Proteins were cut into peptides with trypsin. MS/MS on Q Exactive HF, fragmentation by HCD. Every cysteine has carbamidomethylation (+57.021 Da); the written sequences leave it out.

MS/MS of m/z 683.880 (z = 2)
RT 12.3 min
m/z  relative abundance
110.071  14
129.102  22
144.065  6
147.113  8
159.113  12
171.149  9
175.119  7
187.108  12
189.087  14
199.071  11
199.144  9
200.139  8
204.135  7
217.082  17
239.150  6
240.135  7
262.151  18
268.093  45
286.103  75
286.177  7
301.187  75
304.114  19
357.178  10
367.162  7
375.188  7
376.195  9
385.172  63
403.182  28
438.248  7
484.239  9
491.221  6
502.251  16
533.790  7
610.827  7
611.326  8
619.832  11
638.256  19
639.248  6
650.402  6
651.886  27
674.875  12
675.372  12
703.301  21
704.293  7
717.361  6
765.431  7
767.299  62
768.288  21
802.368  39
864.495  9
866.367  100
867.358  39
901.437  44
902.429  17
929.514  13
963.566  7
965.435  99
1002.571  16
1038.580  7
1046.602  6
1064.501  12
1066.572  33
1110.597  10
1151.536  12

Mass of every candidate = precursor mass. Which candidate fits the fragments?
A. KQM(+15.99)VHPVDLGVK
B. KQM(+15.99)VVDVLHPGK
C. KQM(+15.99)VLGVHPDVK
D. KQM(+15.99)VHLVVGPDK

The answer is B.

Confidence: near certain, 99%
Explained peaks:
immonium H	110.071
y1-H2O+	129.102
y1+	147.113
y2-NH3+	187.108
y2+	204.135
b2-H2O+	239.150
b2-NH3+	240.135
y3+	301.187
y4+	438.248
b9++	533.790
b11++	610.827
y11-NH3++	611.326
y11++	619.832
y6+	650.402
precursor-H2O++	674.875
precursor-NH3++	675.372
b6+	717.361
y7+	765.431
y8+	864.495
b8+	929.514
y9+	963.566
b9-CH4SO+	1002.571
a9+	1038.580
y10-CH4SO+	1046.602
b9+	1066.572
y10+	1110.597
Another precursor seems to contribute: DTSVVVEM(+15.99)DNSR, 2+, precursor 684.31. Ions: y1+ 175.119, b2+ 217.082, y2+ 262.151, b3+ 304.114, y3+ 376.195, b4+ 403.182, y4+ 491.221, b5+ 502.251, y5+ 638.256, y6+ 767.299, y7+ 866.367, y8+ 965.435, y9+ 1064.501, y10+ 1151.536